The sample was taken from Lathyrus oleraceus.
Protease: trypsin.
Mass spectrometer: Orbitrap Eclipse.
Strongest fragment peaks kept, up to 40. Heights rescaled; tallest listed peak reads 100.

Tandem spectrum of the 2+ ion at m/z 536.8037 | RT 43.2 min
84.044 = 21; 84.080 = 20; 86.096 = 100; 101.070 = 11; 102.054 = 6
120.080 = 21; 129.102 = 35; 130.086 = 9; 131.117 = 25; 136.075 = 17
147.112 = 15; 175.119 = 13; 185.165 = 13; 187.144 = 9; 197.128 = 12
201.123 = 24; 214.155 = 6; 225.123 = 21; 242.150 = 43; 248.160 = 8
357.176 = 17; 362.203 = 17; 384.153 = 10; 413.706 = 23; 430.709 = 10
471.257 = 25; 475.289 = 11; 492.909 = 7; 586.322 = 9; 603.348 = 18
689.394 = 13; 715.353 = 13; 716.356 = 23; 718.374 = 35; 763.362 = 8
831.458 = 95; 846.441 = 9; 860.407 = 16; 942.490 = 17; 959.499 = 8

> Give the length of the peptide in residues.
Number of residues: 9.

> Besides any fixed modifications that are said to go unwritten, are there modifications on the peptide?
Modifications to report: none.

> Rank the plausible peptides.
IQLDQLNTK (0.99)

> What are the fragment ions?
147.112 y1
248.160 y2
362.203 y3
475.289 y4
603.348 y5
718.374 y6
831.458 y7
242.150 b2
129.102 y1-H2O
130.086 y1-NH3
586.322 y5-NH3
942.490 y8-NH3
471.257 y8-H2O 2+
225.123 b2-NH3
214.155 a2
357.176 int. QLD
84.044 imm. Q-NH3
84.080 imm. K-NH3
86.096 imm. L/I
101.070 imm. Q

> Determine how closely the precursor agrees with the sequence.
Calc. m/z 536.8035, error +0.4 ppm.

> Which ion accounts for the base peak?
m/z: 86.096 | Ion: imm. L/I | Description: the immonium ion of leucine or isoleucine

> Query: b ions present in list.
b2.